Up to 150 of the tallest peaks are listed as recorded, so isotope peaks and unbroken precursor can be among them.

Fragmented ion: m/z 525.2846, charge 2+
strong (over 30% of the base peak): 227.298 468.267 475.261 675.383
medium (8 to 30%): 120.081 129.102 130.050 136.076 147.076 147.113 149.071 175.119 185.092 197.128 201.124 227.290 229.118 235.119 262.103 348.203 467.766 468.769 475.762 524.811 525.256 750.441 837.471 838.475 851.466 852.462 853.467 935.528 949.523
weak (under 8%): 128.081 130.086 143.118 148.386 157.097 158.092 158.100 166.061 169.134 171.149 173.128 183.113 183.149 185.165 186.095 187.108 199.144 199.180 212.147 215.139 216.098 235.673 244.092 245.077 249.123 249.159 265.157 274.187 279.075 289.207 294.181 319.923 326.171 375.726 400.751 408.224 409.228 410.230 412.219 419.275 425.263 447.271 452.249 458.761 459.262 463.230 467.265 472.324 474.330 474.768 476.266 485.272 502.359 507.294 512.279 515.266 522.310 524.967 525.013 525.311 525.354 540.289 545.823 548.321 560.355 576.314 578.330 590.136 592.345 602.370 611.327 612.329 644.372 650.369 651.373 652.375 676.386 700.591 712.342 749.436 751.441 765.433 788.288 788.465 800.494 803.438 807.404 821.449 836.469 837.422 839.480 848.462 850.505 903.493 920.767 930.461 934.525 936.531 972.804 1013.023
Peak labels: 147.076 is y1+, 262.103 is y2+, 821.449 is y7+, 229.118 is b2+, 326.171 is b3+, 463.230 is b4+, 576.314 is b5+, 675.383 is b6+, 788.465 is b7+, 903.493 is b8+, 452.249 is b8++, 130.050 is y1-NH3+, 244.092 is y2-H2O+, 245.077 is y2-NH3+, 803.438 is y7-H2O+, 201.124 is a2+, 548.321 is a5+, 676.386 is b6+ iso1
Candidate: LDPHLVLDQ (confidence 99%)
PTMs: none
Calculated monoisotopic mass: 1048.5553 Da
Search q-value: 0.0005
Peptide ends: one end was not made by the enzyme

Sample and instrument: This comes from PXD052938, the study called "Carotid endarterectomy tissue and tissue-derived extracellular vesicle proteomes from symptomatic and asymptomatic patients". Material from Homo sapiens was analysed. Carotid endarterectomy specimens from symptomatic and asymptomatic patients were dissected into the maximally diseased plaque zone and adjacent marginal zones. Extracellular vesicles were isolated from each region and profiled by label-free proteomics alongside a subset of intact tissues. The aim is to see how the plaque vesicle proteome differs by symptom status and tissue region. Proteolysis was carried out with trypsin. Which instrument and fragmentation? Orbitrap Exploris 480 and HCD.